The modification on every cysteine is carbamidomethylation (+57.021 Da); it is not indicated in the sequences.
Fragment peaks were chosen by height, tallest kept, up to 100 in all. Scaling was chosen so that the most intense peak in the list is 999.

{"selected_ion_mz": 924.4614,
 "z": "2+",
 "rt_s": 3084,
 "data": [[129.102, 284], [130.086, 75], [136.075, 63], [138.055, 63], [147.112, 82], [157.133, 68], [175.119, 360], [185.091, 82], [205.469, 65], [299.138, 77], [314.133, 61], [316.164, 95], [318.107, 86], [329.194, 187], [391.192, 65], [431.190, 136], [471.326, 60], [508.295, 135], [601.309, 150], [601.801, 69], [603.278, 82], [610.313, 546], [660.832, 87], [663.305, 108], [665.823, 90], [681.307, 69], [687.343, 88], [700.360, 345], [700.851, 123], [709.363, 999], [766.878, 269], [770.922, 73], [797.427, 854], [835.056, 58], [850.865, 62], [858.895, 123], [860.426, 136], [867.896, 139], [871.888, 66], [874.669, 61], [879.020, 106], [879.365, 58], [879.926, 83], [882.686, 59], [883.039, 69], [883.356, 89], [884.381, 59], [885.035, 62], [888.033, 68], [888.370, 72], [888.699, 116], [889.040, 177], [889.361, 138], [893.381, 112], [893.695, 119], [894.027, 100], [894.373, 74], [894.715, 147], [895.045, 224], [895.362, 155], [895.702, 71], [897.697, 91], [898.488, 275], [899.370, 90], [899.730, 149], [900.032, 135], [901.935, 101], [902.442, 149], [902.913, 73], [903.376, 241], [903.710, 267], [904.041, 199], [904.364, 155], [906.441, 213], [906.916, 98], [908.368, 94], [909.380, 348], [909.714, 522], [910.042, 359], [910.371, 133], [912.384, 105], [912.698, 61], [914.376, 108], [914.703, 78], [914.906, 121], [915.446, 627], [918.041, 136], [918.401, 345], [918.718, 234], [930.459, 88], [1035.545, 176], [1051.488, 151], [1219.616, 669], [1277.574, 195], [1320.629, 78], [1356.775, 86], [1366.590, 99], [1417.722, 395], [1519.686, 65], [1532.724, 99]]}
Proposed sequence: IW[Oxidation]DPTPSHTPAGAATPGR (0.75)
Precursor neutral mass: 1846.908 Da
Peaks accounted for:
175.12 y1
185.09 int. PS
314.13 int. DPT
316.16 b2
318.11 int. W[Oxidation]D
329.19 y3
431.19 b3
601.31 y13-H2O^2+
601.80 y13-NH3^2+
610.31 y13^2+
660.83 y14^2+
700.85 y15-NH3^2+
709.36 y15^2+
766.88 y16^2+
797.43 y9
858.90 y17-H2O^2+
898.49 y10
915.45 parent-H2O^2+
1035.55 y11
1051.49 b9
1219.62 y13
1417.72 y15
1532.72 y16

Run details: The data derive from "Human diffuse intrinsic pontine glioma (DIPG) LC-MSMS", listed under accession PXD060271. In terms of species, the sample is from Homo sapiens. The enzyme used for digestion was trypsin. MS/MS on Q Exactive HF, fragmentation by HCD.